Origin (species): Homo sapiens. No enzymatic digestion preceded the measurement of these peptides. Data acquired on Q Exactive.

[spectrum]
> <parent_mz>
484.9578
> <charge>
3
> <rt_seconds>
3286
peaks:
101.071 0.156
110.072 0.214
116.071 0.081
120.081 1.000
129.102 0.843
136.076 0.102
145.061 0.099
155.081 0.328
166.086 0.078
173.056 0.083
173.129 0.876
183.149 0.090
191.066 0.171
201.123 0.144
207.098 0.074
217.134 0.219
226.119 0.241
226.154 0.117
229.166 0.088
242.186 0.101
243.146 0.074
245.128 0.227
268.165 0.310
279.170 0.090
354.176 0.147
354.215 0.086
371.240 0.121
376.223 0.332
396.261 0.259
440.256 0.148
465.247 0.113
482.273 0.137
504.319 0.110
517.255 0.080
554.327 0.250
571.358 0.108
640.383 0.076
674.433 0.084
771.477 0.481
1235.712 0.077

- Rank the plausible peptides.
  SLKPQQPGLKPFL
Conf.: secure, 99%

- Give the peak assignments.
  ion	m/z
immonium Q	101.071
immonium F	120.081
int(PG)	155.081
a2	173.129
b2	201.123
int(PF-CO)	217.134
int(PQ)	226.119
int(KP)	226.154
int(LK)	242.186
int(PF)	245.128
int(PGL)	268.165
y2	279.170
int(PQQ)	354.176
int(KPQ)	354.215
y3	376.223
int(PGLK)	396.261
int(KPQQ)	482.273
y4	504.319
b5	554.327
int(PGLKPF)	640.383
y7	771.477
y11-NH3	1235.712